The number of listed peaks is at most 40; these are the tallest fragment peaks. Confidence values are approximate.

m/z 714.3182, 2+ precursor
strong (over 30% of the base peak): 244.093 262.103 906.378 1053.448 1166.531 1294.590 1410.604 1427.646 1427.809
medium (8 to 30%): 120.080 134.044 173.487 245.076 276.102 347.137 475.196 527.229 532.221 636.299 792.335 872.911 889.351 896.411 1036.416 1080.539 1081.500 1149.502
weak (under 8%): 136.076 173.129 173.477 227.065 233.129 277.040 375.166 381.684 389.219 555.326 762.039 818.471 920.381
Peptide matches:
1) AQM(ox)QGPYNFIQD [99%]
Calculated mass: 1426.6187 Da | Mass error: +2.2 ppm | Bonds covered: 8 of 11 | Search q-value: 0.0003 | Precursor neutral mass: 1426.622 Da | Residues the ladder does not order: A1-M3, P6-Y7
Interpreted peaks:
134.044  y(1)
262.103  y(2)
636.299  y(5)
896.411  y(7)
1081.500  y(9)
347.137  b(3)
475.196  b(4)
532.221  b(5)
792.335  b(7)
906.378  b(8)
1053.448  b(9)
1166.531  b(10)
1294.590  b(11)
244.093  y(2)-H2O
245.076  y(2)-NH3
889.351  b(8)-NH3
1036.416  b(9)-NH3
1149.502  b(10)-NH3
276.102  int. QM(ox)
375.166  int. PYN
389.219  int. FIQ
120.080  F immonium
136.076  Y immonium

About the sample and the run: The sample analysed here came from Homo sapiens. The study characterises the HLA class I immunopeptidome of an Ewing sarcoma cell line expressing HLA-A*02:01 to find presented epitopes of the tumour-associated antigen LOXHD1. Cells were analysed before and after interferon gamma exposure, and the eluted peptides were fractionated into pools before LC-MS. Recorded for this sample: run type: fraction series; strain: SK-N-MC expressing HLA-A*02:01; material: cells; health: Ewing sarcoma; treatment: untreated; extract: HLA class I peptides (bb7.2 immunoprecipitation); fraction: 1. No protease was used to prepare these peptides. The mass spectrometer was Orbitrap Fusion.